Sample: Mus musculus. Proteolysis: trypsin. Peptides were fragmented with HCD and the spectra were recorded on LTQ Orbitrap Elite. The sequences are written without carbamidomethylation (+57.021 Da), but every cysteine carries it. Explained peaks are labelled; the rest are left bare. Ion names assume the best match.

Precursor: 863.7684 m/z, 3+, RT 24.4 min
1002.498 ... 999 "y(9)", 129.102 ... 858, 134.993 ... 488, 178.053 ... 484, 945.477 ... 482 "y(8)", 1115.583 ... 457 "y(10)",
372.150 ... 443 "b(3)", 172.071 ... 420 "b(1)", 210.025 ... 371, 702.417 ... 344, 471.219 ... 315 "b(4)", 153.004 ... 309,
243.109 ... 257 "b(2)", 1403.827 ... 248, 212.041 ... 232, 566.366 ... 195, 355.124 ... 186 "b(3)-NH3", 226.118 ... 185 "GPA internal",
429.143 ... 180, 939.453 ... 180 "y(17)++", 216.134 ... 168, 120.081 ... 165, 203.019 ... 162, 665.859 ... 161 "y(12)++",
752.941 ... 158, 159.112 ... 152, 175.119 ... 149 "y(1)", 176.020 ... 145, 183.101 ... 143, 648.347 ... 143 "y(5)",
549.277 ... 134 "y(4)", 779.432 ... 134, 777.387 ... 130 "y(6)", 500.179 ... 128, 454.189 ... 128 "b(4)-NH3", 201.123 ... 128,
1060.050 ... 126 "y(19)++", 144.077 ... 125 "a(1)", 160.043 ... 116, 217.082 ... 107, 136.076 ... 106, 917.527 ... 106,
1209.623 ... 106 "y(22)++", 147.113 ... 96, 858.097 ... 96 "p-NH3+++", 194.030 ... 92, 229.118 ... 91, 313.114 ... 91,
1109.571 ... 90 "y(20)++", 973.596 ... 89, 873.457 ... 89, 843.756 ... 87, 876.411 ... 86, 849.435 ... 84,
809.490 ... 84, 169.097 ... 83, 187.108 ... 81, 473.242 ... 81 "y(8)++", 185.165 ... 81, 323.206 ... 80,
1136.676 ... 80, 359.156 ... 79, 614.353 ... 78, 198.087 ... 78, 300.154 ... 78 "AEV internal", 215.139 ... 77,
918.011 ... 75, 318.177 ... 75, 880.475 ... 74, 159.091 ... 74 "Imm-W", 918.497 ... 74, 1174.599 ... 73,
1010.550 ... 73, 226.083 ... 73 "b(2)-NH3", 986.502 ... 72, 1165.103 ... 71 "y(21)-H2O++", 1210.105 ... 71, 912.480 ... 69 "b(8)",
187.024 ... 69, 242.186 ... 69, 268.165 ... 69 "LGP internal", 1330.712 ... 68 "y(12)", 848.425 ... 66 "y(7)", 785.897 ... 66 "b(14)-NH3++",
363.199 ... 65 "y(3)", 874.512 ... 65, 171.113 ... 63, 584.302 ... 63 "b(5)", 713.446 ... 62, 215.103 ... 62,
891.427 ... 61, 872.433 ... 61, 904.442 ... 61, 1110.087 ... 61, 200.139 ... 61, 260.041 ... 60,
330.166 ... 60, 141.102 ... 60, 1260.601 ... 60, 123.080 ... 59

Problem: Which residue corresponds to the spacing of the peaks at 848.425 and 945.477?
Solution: The match is proline (P): gap 97.052, residue mass 97.053.

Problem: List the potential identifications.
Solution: (carb)-QAEVLKAEMTDSKLGPAEVWTSR (90%)